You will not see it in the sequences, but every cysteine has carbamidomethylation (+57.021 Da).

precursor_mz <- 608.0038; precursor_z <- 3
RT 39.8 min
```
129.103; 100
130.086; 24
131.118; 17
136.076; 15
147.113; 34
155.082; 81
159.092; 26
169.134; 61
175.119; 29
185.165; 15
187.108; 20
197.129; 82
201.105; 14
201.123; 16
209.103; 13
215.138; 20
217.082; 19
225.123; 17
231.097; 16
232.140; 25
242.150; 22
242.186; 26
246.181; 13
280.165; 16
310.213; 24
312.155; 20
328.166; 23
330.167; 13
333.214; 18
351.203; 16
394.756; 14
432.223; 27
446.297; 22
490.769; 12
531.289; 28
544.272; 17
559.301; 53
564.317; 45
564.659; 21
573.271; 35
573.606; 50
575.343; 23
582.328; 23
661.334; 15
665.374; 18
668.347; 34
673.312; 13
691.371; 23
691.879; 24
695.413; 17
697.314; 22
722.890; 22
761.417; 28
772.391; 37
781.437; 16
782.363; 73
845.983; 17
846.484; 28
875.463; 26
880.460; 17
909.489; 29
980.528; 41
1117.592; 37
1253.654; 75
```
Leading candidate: MPVIKPD(-h2o)IANWELSVK, probability 65%
Measured neutral mass: 1820.990 Da
Peak labels: y1-H2O = 129.10, y1-NH3 = 130.09, y1 = 147.11, W immonium = 159.09, a2 = 201.11, y4-NH3 2+ = 215.14, y2 = 246.18, int. PVI = 310.21, int. ELS-H2O = 312.16, b3 = 328.17, int. ELS = 330.17, y3 = 333.21, y4 = 446.30, b10 2+ = 531.29, y5 = 575.34, y12 2+ = 691.37, y12 2+ 13C = 691.88, y6 = 761.42, y15 2+ = 845.98, y15 2+ 13C = 846.48, y7 = 875.46, y11 = 1253.65

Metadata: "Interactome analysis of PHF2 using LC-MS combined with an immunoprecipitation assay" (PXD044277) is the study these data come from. Sample organism: Homo sapiens. Recorded for this sample: strain: HepG2; material: cells; genotype: overexpression of Flag/SBP-tagged PHF2; extract: streptavidin affinity pull-down; treatment: bait: Flag/SBP-PHF2. The digest was prepared with trypsin. Spectra were recorded on Q Exactive using HCD fragmentation.